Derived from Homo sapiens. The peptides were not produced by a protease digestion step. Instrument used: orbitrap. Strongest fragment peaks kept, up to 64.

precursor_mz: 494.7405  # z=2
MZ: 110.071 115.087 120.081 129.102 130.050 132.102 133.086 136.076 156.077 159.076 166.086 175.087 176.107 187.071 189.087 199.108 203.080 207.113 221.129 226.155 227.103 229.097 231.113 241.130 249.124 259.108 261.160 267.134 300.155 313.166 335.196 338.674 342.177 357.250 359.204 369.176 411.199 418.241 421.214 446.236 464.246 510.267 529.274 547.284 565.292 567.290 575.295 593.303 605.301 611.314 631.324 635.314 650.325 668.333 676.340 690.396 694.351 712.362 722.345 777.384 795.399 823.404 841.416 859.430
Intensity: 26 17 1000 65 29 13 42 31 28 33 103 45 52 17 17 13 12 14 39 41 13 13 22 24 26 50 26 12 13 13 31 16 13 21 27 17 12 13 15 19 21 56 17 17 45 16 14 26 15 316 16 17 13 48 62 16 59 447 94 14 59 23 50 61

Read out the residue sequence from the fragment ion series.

The uncharged mass of the precursor at m/z 494.7405 (2+) is 987.466 Da.

The y series is read from the C-terminus and starts from water plus a proton (19.018):
y1 166.086: +147.068 = F
y2 267.134: +101.048 = T
y4 510.267: +243.133 = possibly D + K, or R + S (order not shown)
y5 611.314: +101.047 = T
y6 712.362: +101.048 = T
y7 859.430: +147.068 = F
Gap between the last y ion and the whole peptide (MH+): 129.04 = a mass that would fit E

b series, N-terminal end first, starting from the mass of a proton (1.007):
b1 130.050: +129.043 = a mass that would fit E
b(n) 635.314: +505.264 = a stretch of undetermined residues
b(n) 722.345: +87.031 = S
From the final b ion to the full peptide (MH+, water subtracted): 248.12 = possibly F + T (order not shown)

From b 635.314, y 510.267 and the neutral mass: 156.10 = R

So far the sequence reads [gap 129.043]FTTRSTF, with masses in place of the unread parts.

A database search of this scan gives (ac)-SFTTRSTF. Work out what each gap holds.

(ac)-S accounts for the 129.043 gap (calc. 129.043).
The whole peptide comes to 987.466 Da, against 987.466 measured.

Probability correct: 99%
Fragment annotation: {"166.086": "y1", "267.134": "y2", "510.267": "y4", "611.314": "y5", "712.362": "y6", "859.430": "y7", "130.050": "b1", "635.314": "b5", "722.345": "b6", "593.303": "y5-18", "694.351": "y6-18", "841.416": "y7-18", "421.214": "y7-18^2", "259.108": "b2-18", "249.124": "a2", "189.087": "internal ST", "359.204": "internal TTR", "446.236": "internal TTRS", "120.081": "F immonium"}